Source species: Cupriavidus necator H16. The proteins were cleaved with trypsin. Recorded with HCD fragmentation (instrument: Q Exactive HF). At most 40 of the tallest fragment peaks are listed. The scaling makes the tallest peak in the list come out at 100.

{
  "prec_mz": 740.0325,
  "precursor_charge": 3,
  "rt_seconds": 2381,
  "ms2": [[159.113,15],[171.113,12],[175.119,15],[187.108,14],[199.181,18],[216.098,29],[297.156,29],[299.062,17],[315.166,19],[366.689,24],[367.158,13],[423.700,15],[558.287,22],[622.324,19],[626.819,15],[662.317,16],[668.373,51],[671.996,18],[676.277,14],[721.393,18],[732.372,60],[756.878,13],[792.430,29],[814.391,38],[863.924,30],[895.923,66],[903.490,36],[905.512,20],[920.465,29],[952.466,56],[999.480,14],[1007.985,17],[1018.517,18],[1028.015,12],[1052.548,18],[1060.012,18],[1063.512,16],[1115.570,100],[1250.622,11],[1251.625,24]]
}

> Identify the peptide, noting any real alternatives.
VSQLYDM(+15.99)IHPN(+0.98)ANETLTVR (confident)

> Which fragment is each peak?
a2+: 159.113
y1+: 175.119
b2+: 187.108
int(SQ): 216.098
b3-H2O+: 297.156
b3+: 315.166
y10++: 558.287
y11++: 626.819
y13++: 756.878
y14++: 814.391
y15-CH4SO++: 863.924
y15++: 895.923
y8+: 903.490
y16-CH4SO++: 920.465
y16++: 952.466
y17-NH3++: 1007.985
y9+: 1018.517
y18-CH4SO++: 1028.015
y18++: 1060.012
y10+: 1115.570

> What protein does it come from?
Peroxiredoxin (H16_A2819, Q0K7X4), residues 104 to 122.

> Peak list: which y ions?
y1, y8, y9, y10, y11, y13, y14, y15, y16 and y18.

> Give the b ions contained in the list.
b2 and b3.